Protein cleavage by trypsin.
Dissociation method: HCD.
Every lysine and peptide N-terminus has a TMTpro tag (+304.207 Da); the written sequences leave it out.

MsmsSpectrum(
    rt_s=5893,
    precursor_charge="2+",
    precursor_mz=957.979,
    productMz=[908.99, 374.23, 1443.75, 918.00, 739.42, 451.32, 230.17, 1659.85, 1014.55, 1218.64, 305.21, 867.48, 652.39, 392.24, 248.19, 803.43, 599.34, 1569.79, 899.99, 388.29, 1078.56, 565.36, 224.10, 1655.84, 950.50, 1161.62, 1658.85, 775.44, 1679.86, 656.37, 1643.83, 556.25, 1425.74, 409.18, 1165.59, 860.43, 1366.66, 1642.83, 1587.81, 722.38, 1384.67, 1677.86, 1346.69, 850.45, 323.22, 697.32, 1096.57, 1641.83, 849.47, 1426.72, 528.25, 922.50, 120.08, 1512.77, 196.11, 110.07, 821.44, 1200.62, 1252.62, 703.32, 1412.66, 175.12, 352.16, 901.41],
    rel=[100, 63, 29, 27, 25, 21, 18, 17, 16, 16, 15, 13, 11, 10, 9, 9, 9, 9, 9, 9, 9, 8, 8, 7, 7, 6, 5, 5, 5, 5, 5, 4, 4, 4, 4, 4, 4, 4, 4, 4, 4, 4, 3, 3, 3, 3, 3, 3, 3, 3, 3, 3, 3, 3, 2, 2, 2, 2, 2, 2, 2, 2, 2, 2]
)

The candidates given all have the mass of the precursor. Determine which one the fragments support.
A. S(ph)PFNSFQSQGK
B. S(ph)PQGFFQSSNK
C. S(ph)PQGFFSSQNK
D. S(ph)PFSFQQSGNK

It's B: S(ph)PQGFFQSSNK.

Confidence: confident
Peak annotations: 451.32 y1 +K; 565.36 y2 +N; 652.39 y3 +S; 739.42 y4 +S; 867.48 y5 +Q; 1014.55 y6 +F; 1161.62 y7 +F; 1218.64 y8 +G; 1346.69 y9 +Q; 1443.75 y10 +P; 722.38 y10²⁺; 697.32 b3 +S(ph)PQ; 901.41 b5 +GF; 849.47 y5-H2O; 850.45 y5-NH3; 1200.62 y8-H2O; 1425.74 y10-H2O; 1426.72 y10-NH3; 599.34 b3-H3PO4; 656.37 b4-H3PO4; 803.43 b5-H3PO4; 950.50 b6-H3PO4; 1078.56 b7-H3PO4; 1165.59 b8-H3PO4; 1252.62 b9-H3PO4; 1366.66 b10-H3PO4; 908.99 p-H3PO4²⁺; 120.08 immonium F; 305.21 cleaved tag